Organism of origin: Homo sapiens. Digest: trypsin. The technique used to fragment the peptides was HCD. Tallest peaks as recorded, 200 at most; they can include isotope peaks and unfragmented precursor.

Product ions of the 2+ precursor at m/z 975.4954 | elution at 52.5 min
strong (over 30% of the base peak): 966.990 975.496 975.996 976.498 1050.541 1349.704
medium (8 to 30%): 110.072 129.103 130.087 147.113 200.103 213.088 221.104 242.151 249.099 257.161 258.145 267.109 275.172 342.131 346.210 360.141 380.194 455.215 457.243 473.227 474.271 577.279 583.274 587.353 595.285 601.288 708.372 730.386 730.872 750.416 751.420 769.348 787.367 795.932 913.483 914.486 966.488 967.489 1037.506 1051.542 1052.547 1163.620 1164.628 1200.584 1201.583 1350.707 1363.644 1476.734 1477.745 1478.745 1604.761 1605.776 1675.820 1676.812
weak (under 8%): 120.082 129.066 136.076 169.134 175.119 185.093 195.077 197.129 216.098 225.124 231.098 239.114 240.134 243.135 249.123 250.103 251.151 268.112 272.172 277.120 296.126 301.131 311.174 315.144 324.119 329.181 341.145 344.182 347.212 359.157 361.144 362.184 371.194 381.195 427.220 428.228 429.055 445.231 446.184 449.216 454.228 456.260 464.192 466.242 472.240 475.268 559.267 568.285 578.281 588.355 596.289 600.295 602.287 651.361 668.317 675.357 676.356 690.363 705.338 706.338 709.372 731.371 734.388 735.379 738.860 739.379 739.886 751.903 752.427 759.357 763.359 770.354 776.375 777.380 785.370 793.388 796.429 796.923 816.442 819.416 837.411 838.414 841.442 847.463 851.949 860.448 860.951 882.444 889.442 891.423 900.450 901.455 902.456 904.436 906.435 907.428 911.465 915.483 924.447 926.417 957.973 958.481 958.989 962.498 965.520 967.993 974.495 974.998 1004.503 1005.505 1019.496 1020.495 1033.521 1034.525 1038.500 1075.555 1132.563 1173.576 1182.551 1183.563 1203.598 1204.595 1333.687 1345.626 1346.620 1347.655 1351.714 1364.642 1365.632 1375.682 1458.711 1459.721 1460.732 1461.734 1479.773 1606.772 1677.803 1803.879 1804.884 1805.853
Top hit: ETQ[Deamidated]LQWLHYYLQAQK
Conf.: high
Mass error: +4.1 ppm | Share of listed intensity explained: 76% | Cleavages seen: 13 of 14 | Organism: Homo sapiens | Measured neutral mass: 1948.976 Da | Residues whose order the peaks leave open: E1-T2
Peak assignments: 975.996 p++ 13C; 975.496 p++; 976.498 p++ 13C2; 1050.541 y8; 966.990 p-NH3++; 1349.704 y10; 1051.542 y8 13C; 966.488 p-H2O++; 346.210 y3; 1163.620 y9; 913.483 y7; 967.489 p-NH3++ 13C; 1350.707 y10 13C; 1164.628 y9 13C; 360.141 b3; 750.416 y6; 342.131 b3-H2O; 1477.745 y11; 587.353 y5; 258.145 y2-NH3; 147.113 y1; 474.271 y4; 577.279 internal LHYY; 914.486 y7 13C; 129.103 y1-H2O; 213.088 b2-H2O; 275.172 y2; 457.243 y7++; 455.215 b4-H2O; 1200.584 b9; 787.367 b6; 257.161 y2-H2O; 1037.506 b8; 1201.583 b9 13C; 1476.734 b11; 1604.761 b12; 1363.644 b10; 1605.776 b12 13C; 242.151 internal LQ; 730.872 y11-NH3++; 1676.812 b13 13C; 751.420 y6 13C; 601.288 b5; 1478.745 y11 13C; 1052.547 y8 13C2; 583.274 b5-H2O; 769.348 b6-H2O; 130.087 y1-NH3; 110.072 imm. H; 200.103 internal QA; 473.227 b4; 795.932 y12++; 1675.820 b13; 900.450 b7; 578.281 internal LHYY 13C; 1364.642 b10 13C; 136.076 imm. Y; 243.135 internal Q[Deamidated]L; 231.098 b2; 1351.714 y10 13C2; 1460.732 y11-NH3; 428.228 internal LQW; 796.429 y12++ 13C; 860.951 y13++ 13C; 472.240 internal TQ[Deamidated]LQ; 1019.496 b8-H2O; 739.886 y11++ 13C; 1461.734 y11-NH3 13C; 770.354 b6-H2O 13C; 731.371 y11-NH3++ 13C; 1182.551 b9-H2O; 739.379 y11++; 588.355 y5 13C; 860.448 y13++; 347.212 y3 13C; 1038.500 b8 13C; 1345.626 b10-H2O; 1033.521 y8-NH3; 675.357 y10++; 901.455 b7 13C; 1459.721 b11-H2O 13C; 1804.884 b14 13C; 1020.495 b8-H2O 13C; 1458.711 b11-H2O; 882.444 b7-H2O; 329.181 y3-NH3; 464.192 internal HYY; 1606.772 b12 13C2; 445.231 a4; 1346.620 b10-H2O 13C; 1803.879 b14; 752.427 y6 13C2; 738.860 b11++; 344.182 internal TQ[Deamidated]L; 315.144 internal QW; 915.483 y7 13C2; 371.194 internal Q[Deamidated]LQ; 967.993 p-NH3++ 13C2; 361.144 b3 13C; 1677.803 b13 13C2; 456.260 y4-H2O; 1183.563 b9-H2O 13C; 600.295 internal WLHY; 602.287 b5 13C; 1034.525 y8-NH3 13C; 902.456 b7 13C2; 251.151 internal LH; 301.131 internal HY